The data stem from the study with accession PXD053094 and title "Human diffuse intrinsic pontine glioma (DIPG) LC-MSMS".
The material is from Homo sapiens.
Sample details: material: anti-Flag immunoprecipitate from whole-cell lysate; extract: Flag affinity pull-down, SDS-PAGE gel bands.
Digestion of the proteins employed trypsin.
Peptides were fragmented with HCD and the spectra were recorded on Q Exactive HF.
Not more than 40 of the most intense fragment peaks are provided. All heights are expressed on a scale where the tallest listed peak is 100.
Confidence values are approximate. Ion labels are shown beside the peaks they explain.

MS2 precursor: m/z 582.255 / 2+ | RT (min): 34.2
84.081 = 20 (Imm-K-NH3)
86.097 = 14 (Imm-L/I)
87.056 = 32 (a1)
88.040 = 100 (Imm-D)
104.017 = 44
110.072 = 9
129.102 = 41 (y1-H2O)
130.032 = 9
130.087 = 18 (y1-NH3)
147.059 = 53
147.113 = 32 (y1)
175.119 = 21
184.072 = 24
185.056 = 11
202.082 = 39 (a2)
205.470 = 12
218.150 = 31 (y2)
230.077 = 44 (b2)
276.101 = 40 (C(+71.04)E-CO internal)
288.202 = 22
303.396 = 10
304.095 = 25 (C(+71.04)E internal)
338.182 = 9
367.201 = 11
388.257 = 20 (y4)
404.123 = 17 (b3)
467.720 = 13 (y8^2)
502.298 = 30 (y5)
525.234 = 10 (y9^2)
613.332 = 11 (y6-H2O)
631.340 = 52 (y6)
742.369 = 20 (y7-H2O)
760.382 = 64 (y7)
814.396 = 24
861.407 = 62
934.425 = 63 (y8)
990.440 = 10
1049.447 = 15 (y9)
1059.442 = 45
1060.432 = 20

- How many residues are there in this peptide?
  It has 10 residues.

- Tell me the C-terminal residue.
  Residue: lysine (K).

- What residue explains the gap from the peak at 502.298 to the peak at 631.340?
  It works out to 129.042, which fits glutamate (E) (residue mass 129.043).

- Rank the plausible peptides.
  1. NDC(+71.04)EENGLAK, probability 99%

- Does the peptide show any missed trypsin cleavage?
  None.

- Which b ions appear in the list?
  b2 and b3.

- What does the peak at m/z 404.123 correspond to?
  The signal at m/z 404.123 is annotated b3: the first 3 residues (NDC), charge 1+.